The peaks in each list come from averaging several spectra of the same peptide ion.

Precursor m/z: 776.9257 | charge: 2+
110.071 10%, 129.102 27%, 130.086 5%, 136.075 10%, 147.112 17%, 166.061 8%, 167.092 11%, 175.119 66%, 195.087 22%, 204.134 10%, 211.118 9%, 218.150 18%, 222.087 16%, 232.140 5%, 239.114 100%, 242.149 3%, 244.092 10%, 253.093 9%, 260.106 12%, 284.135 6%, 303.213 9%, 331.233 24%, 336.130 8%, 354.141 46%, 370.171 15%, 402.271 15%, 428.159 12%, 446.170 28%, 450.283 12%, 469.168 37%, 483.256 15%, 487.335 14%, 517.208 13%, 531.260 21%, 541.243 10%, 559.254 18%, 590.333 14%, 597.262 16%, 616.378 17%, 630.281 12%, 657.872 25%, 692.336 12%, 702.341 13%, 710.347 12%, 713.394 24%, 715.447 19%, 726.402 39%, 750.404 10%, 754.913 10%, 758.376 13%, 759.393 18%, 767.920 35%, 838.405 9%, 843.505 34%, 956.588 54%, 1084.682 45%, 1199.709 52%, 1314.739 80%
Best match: THDN[Deamidated]KLQVEAIKR
Confidence: very strong, 99%
Modifications: deamidation on N4
Elemental formula: C66H113N21O22
Monoisotopic mass: 1551.8369 Da
Share of listed intensity explained: 62%
Bond coverage: 11 of 12
Protein match: Aspartate carbamoyltransferase regulatory chain (pyrI, P0A7F3)
Protein positions: 2-14
Protein's organism: Escherichia coli
Stretches of unproven order: A10-I11
Matched peaks:
110.071	imm(H)
175.119	y1+
211.118	a2+
239.114	b2+
242.149	int(LQ)
253.093	int(HD)
303.213	y2+
336.130	b3-H2O+
354.141	b3+
469.168	b4+
487.335	y4+
597.262	b5+
616.378	y5+
657.872	y11++
692.336	b6-H2O+
710.347	b6+
715.447	y6+
726.402	y12++
767.920	prec-H2O++
838.405	b7+
843.505	y7+
956.588	y8+
1084.682	y9+
1199.709	y10+
1314.739	y11+

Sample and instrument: Sample: Escherichia coli. Peptide fragmentation: HCD.